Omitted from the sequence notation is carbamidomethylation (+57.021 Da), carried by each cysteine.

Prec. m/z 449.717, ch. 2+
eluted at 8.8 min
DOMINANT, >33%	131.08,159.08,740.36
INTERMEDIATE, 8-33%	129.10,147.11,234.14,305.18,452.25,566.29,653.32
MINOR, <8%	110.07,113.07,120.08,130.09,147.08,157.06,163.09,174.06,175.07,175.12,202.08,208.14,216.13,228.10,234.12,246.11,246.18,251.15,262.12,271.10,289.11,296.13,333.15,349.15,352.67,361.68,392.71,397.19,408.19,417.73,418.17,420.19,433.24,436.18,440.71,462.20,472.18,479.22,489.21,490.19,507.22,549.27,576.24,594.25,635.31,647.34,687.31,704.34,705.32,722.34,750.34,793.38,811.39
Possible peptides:
1. SASSNFASK [0.99]
Intensity explained: 86%; Backbone bonds with an ion: 8 of 8; Protein match: Cardiomyopathy-associated protein 5 (CMYA5, Q8N3K9); Neutral mass: 897.419 Da
Marked peaks: y1 (147.11); y2 (234.14); y3 (305.18); y4 (452.25); y5 (566.29); y6 (653.32); y7 (740.36); y8 (811.39); b2 (159.08); b3 (246.11); b6 (594.25); y1-H2O (129.10); y1-NH3 (130.09); y2-H2O (216.13); y5-NH3 (549.27); y6-H2O (635.31); y7-H2O (722.34); y7-H2O(2+) (361.68); y8-H2O (793.38); y8-H2O(2+) (397.19); b3-H2O (228.10); b6-H2O (576.24); a2 (131.08); precursor-H2O(2+) (440.71); internal SS-CO (147.08); internal SS-H2O (157.06); internal SS (175.07); internal SN (202.08); internal NF-CO (234.12); internal NF (262.12); internal SSN-H2O (271.10); internal SSN (289.11); internal NFA (333.15); internal SNF (349.15); internal SNFA (420.19); internal SSNF (436.18); immonium F (120.08)

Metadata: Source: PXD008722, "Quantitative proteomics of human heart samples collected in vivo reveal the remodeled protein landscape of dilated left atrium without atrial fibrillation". The sample comes from Homo sapiens. Sample conditions: material: right atrium biopsy; clinical group: mitral valve regurgitation; fraction: 12. Enzymatic digestion was performed using trypsin. The instrument in this experiment was Q Exactive; ions were fragmented by HCD.